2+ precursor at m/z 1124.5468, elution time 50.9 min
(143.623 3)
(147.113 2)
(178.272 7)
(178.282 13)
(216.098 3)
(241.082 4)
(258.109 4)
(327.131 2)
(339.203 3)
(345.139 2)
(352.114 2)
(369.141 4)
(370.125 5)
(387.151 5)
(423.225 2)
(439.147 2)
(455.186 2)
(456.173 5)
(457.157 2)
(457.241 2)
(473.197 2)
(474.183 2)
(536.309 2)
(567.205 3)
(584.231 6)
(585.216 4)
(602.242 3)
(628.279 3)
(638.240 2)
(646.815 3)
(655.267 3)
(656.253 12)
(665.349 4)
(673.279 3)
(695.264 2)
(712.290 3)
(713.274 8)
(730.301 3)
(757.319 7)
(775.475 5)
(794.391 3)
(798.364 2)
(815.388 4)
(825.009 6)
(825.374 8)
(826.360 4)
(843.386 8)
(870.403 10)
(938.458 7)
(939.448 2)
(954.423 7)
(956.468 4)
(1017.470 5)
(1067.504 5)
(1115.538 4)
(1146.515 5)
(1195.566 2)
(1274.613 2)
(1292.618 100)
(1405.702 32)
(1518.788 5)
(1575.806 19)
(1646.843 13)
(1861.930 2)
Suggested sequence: QEESQAGIIPQLC(cam)EELFEK
Posterior probability: 99%
Modifications: carbamidomethylation on C13; Precursor mass error: +2.7 ppm; Matched intensity: 82%; Order taken from the database: Q1-E2, F17-E18
Peak annotations:
* 147.113 = y1
* 216.098 = SQ internal
* 241.082 = b2-NH3
* 258.109 = b2
* 327.131 = ESQ-H2O internal
* 339.203 = IPQ internal
* 345.139 = ESQ internal
* 369.141 = b3-H2O
* 370.125 = b3-NH3
* 387.151 = b3
* 423.225 = y3
* 456.173 = b4-H2O
* 457.157 = b4-NH3
* 474.183 = b4
* 536.309 = y4
* 584.231 = b5-H2O
* 585.216 = b5-NH3
* 602.242 = b5
* 628.279 = PQLC(cam)E internal
* 646.815 = y10(2+)
* 655.267 = b6-H2O
* 656.253 = b6-NH3
* 665.349 = y5
* 673.279 = b6
* 712.290 = b7-H2O
* 713.274 = b7-NH3
* 730.301 = b7
* 757.319 = PQLC(cam)EE internal
* 794.391 = y6
* 815.388 = a8
* 825.374 = b8-H2O
* 826.360 = b8-NH3
* 843.386 = b8
* 938.458 = b9-H2O
* 939.448 = b9-NH3
* 954.423 = y7
* 956.468 = b9
* 1067.504 = y8
* 1115.538 = prec-H2O(2+)
* 1195.566 = y9
* 1274.613 = y10-H2O
* 1292.618 = y10
* 1405.702 = y11
* 1518.788 = y12
* 1575.806 = y13
* 1646.843 = y14
* 1861.930 = y16

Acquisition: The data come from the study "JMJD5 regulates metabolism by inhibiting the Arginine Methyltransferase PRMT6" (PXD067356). The study covers Homo sapiens and Mus musculus. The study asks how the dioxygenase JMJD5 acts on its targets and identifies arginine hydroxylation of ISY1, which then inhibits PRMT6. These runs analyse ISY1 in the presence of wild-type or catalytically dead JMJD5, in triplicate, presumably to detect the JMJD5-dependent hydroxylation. Experimental condition: genotype: JMJD5 catalytically dead mutant. The enzyme used for digestion was trypsin. How were the spectra acquired? On Orbitrap Fusion Lumos, using HCD.